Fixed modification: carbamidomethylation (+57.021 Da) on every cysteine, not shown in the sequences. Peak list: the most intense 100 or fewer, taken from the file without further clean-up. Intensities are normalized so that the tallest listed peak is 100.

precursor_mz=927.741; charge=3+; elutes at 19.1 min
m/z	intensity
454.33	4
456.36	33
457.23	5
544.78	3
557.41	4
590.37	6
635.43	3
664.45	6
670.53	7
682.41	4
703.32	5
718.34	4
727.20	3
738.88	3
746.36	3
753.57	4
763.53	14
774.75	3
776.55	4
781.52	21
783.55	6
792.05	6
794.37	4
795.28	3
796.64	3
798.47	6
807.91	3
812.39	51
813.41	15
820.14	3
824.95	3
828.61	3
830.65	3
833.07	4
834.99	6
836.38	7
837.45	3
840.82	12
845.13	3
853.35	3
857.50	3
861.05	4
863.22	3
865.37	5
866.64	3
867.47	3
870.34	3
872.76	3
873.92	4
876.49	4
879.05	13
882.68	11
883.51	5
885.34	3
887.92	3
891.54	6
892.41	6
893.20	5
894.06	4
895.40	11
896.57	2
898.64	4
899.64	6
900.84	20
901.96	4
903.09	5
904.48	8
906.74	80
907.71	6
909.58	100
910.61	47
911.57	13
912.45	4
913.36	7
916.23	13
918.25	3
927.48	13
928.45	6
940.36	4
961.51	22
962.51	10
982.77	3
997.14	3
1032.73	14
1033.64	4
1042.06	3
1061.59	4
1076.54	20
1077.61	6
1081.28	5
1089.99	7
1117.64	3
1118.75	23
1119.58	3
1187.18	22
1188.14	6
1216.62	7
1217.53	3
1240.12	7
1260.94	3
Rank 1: FNM(ox)HGDANTIVCNSKDGGAWGTEQR 99%
Modified residues: oxidation on M3
Formula: C114H173N37O41S2
Explained intensity: 20%
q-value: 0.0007
Observed mass: 2780.201 Da
Order not shown by the fragments: G5-D6, A7-I10, C12-K15, G18-A19, G21-R25
Interpreted peaks:
* 590.37 = y5
* 718.34 = b6
* 776.55 = y6
* 840.82 = y23 3+
* 879.05 = y24 3+
* 904.48 = y8
* 961.51 = y9
* 962.51 = y9 iso1
* 1032.73 = y19 2+
* 1076.54 = y10
* 1077.61 = y10 iso1
* 1117.64 = b10
* 1118.75 = y21 2+
* 1187.18 = y22 2+
* 1216.62 = b11
* 1217.53 = b11 iso1

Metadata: The analysed material came from Equus caballus. Digestion: trypsin. Mass spectrometer: Orbitrap Fusion. Fragment masses are of low resolution, good to about 0.5 m/z.